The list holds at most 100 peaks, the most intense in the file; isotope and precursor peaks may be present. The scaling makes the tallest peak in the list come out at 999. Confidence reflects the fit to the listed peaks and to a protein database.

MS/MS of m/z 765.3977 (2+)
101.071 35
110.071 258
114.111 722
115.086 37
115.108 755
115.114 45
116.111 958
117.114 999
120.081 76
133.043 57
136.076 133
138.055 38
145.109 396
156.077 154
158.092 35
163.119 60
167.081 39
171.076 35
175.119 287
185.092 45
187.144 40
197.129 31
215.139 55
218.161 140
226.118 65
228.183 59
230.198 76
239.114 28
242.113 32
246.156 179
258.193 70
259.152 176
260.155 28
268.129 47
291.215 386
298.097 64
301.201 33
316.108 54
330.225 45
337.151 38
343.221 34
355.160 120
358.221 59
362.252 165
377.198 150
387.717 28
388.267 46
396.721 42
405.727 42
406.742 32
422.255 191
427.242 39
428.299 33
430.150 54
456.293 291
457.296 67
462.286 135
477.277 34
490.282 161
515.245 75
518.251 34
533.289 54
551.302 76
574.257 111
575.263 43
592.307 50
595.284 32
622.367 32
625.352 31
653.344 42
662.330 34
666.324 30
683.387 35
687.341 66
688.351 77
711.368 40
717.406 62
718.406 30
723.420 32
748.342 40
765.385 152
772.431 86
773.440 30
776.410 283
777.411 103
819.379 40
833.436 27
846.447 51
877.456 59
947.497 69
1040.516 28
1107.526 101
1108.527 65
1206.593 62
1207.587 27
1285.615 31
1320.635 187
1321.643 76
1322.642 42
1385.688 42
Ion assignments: y1 +K(itraq4) (291.215); y2 +M (422.255); y3 +E (551.302); y5 +PQ (776.410); y6 +T (877.456); y7 +Y (1040.516); b1 +(itraq4)-T (246.156); b2 +M (377.198); b3 +L (490.282); b4 +Y (653.344); y3-18 (533.289); y4-17 (662.330); b6-18 (833.436); a1 (218.161); a3 (462.286); a4 (625.352); int(PQE-18) (337.151); int(PQE) (355.160); Imm-Q (101.071); Imm-Y (136.076); whole tag (145.109); reporter (114.111); reporter (115.108); reporter (115.114); reporter (116.111); reporter (117.114); y5 M+1 (777.411)
Candidate peptides:
1. (itraq4)-TMLYTPQEMK(itraq4) - confident
Modified residues: an iTRAQ 4-plex tag on the N-terminus and an iTRAQ 4-plex tag on K10 | Elemental formula: C62[13C]6H112N14[15N]2O19S2 | Monoisotopic mass: 1528.7873 Da | Precursor mass error: -4.2 ppm | Matched intensity: 56% | Neutral mass: 1528.781 Da

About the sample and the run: Origin (species): Mus musculus. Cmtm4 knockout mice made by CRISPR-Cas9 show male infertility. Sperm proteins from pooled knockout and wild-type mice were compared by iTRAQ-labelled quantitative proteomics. The peptides come from proteins digested with trypsin. The data come from Q Exactive.